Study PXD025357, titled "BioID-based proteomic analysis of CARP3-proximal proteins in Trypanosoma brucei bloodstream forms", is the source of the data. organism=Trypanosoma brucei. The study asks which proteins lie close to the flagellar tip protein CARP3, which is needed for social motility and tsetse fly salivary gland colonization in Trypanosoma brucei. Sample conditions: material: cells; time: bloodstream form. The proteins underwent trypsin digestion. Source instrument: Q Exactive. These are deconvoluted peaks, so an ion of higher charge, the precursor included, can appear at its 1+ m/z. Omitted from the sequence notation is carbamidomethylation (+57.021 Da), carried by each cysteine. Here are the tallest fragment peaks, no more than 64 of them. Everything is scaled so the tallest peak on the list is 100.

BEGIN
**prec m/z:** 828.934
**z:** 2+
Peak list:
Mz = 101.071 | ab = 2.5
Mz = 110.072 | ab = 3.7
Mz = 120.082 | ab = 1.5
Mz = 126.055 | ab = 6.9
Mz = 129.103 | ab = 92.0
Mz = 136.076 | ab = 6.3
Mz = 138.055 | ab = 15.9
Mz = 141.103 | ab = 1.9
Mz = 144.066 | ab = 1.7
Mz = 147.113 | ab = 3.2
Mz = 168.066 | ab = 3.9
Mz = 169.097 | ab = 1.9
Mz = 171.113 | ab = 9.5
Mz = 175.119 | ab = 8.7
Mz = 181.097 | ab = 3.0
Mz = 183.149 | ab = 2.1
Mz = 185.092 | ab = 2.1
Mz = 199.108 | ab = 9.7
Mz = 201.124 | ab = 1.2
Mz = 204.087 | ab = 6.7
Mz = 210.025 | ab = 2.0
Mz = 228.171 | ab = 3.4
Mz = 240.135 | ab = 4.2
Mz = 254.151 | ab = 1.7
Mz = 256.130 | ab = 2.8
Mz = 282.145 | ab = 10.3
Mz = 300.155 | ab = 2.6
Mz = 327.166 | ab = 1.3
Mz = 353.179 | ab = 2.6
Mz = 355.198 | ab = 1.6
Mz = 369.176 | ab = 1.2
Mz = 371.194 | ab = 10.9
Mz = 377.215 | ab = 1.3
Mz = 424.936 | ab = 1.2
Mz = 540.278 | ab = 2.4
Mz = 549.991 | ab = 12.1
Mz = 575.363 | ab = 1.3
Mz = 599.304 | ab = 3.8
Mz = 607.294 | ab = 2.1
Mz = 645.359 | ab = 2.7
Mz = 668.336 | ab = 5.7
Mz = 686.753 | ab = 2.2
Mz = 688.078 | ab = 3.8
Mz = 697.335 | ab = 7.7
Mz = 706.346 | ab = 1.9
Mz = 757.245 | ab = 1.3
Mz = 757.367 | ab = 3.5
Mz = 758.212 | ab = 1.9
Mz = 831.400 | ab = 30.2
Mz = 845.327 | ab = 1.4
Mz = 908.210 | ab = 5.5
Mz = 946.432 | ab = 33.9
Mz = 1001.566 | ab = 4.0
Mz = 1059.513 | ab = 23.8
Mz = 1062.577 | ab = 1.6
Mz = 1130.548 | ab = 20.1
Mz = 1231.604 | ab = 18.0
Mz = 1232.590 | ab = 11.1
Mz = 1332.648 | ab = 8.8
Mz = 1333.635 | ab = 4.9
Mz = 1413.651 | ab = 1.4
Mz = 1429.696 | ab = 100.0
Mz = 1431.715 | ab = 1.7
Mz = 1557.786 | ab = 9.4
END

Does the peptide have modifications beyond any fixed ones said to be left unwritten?
The answer is no.

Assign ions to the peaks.
  101.071 imm Q
  136.076 imm Y
  171.113 internal-PT-CO
  175.119 y1
  181.097 internal-PT-H2O
  199.108 internal-PT
  228.171 b2
  282.145 internal-PTT-H2O
  300.155 internal-PTT
  371.194 internal-PTTA
  377.215 y3
  540.278 y4
  599.304 internal-PTTALD
  607.294 y10-H2O++
  668.336 y5
  706.346 y12-H2O++
  831.400 y6
  946.432 y7
  1059.513 y8
  1130.548 y9
  1231.604 y10
  1332.648 y11
  1429.696 y12
  1557.786 y13

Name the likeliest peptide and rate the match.
VKPTTALDYQYTTR
Match confidence: 99%

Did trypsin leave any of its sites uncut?
Missed cleavages: none.

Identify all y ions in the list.
y1, y3, y4, y5, y6, y7, y8, y9, y10, y11, y12 and y13.

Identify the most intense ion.
At m/z 1429.696: y12, corresponding to the last 12 residues (PTTALDYQYTTR), charge 1+.